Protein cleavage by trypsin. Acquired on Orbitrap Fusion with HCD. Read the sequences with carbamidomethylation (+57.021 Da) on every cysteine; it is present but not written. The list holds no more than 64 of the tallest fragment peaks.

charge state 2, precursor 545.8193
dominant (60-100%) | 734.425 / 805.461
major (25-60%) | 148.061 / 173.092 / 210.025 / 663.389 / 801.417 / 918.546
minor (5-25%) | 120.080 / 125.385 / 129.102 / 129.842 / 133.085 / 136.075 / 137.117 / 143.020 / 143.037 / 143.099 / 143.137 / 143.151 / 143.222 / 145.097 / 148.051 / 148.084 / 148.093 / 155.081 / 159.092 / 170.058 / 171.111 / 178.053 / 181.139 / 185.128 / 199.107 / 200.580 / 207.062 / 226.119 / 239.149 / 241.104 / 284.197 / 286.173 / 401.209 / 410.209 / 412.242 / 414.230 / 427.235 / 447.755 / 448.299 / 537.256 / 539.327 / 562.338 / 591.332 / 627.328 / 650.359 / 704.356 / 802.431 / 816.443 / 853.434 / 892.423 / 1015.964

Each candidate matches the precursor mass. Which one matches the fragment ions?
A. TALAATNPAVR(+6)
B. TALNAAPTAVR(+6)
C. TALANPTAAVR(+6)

A

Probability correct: 99%
Explained peaks:
y8	805.461
y7	734.425
y6	663.389
b2	173.092
y9	918.546
a2	145.097
y4	448.299
b3	286.173
y5	562.338
y1	181.139
b2-H2O	155.081